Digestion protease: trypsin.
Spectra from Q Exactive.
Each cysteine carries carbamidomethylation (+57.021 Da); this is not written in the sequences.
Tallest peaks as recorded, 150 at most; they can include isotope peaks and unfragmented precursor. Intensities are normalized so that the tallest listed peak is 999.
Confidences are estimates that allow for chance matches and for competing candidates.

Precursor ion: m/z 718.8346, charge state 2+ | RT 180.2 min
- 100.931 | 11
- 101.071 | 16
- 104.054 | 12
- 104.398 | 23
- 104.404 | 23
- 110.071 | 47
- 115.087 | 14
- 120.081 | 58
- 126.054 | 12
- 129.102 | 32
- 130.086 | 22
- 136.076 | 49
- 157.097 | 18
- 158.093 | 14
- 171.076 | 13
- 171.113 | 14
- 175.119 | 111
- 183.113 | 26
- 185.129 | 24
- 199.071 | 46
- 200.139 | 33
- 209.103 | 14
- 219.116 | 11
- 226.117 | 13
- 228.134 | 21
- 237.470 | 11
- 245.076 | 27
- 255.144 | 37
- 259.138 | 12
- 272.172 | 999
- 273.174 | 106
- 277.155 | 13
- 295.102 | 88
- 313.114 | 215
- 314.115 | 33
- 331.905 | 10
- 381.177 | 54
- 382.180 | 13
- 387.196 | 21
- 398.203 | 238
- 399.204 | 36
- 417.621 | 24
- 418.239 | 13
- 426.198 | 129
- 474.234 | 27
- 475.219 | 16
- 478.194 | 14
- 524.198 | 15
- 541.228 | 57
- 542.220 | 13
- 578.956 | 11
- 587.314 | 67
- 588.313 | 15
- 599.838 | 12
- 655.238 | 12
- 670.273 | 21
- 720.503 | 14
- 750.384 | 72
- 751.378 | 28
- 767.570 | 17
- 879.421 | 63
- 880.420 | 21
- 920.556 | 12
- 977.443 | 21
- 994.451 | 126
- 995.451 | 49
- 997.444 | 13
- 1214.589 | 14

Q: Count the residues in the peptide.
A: Number of residues: 12.

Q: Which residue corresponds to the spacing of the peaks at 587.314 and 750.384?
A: The separation is 163.070, consistent with tyrosine (Y) at residue mass 163.063.

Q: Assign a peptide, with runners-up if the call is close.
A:
* QSNIDEYLSDPR (prob. 99%)

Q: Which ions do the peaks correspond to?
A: 101.07 = a1 | 136.08 = imm. Y | 158.09 = y1-NH3 | 175.12 = y1 | 199.07 = b2-NH3 | 200.14 = internal NI-CO | 228.13 = internal NI | 245.08 = internal DE | 255.14 = y2-NH3 | 272.17 = y2 | 273.17 = y2 isotope | 277.16 = internal YL | 313.11 = b3-NH3 | 314.12 = b3-NH3 isotope | 387.20 = y3 | 426.20 = b4-NH3 | 474.23 = y4 | 541.23 = b5-NH3 | 587.31 = y5 | 588.31 = y5 isotope | 670.27 = b6-NH3 | 750.38 = y6 | 879.42 = y7 | 880.42 = y7 isotope | 994.45 = y8 | 995.45 = y8 isotope

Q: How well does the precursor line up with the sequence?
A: The calculated m/z is 718.8362, so the error is -2.3 ppm.

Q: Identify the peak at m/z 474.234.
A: Peak at m/z 474.234, assigned y4: the last 4 residues (SDPR), charge 1+.